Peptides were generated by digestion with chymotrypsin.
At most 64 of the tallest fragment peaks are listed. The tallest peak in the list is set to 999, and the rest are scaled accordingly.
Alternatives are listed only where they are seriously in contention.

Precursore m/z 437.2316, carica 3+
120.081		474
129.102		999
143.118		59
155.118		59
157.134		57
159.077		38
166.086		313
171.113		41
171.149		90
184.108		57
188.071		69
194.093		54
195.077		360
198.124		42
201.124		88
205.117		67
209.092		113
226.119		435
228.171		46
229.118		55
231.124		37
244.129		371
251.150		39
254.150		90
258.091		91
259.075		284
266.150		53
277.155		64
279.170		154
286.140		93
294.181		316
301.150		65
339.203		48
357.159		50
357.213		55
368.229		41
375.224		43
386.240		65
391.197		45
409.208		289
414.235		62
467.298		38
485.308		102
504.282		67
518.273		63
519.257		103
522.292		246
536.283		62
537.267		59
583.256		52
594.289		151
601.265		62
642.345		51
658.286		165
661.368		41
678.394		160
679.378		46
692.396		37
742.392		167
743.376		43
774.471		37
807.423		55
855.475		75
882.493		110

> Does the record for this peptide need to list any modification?
Yes (oxidation on M2).

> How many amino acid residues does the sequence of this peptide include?
Residue count: 11.

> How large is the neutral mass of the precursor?
Neutral mass: 1308.673 Da; formula: (m/z − 1.00728) × 3.

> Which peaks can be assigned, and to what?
{"120.081": "imm(F)", "166.086": "y(1)", "258.091": "b(2)-H2O", "259.075": "b(2)-NH3", "277.155": "y(2)-NH3", "286.140": "internal DGL", "294.181": "y(2)", "301.150": "internal KDG", "357.159": "b(3)-H2O", "357.213": "internal LDK", "391.197": "y(3)-H2O", "409.208": "y(3)", "414.235": "internal KDGL", "504.282": "y(4)-H2O", "522.292": "y(4)", "601.265": "b(5)-NH3", "658.286": "b(6)-NH3", "692.396": "y(6)", "807.423": "y(7)"}

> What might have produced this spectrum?
QM(ox)VKDGLLDKF (almost certain, 99%)